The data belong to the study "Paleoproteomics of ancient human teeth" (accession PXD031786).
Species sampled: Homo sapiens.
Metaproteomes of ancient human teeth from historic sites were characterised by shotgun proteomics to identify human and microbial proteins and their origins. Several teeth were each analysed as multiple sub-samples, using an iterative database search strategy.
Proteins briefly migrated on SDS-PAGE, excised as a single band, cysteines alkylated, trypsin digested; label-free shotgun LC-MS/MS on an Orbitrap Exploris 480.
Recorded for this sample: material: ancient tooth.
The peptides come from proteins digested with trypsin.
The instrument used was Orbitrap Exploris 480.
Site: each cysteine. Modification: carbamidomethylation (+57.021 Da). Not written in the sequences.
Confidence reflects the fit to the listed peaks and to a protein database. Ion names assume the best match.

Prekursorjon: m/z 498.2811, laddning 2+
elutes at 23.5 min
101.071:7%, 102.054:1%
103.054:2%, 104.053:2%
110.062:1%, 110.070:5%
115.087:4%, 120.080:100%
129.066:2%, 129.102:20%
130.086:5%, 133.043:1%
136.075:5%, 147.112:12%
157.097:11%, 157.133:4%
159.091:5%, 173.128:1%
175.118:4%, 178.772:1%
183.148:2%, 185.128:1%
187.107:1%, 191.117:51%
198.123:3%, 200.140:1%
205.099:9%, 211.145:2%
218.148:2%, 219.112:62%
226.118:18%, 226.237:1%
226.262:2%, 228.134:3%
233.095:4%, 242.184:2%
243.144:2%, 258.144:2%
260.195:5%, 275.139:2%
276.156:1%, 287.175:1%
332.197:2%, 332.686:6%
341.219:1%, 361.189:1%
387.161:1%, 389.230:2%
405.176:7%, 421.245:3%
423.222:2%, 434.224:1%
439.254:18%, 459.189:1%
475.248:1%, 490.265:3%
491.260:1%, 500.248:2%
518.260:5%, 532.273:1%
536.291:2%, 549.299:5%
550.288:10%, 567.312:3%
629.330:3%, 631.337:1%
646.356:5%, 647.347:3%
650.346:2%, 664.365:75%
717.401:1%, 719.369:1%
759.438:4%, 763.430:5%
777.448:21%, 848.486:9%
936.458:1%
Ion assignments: nothing assigned
Best match: not identified
Observed mass: 994.548 Da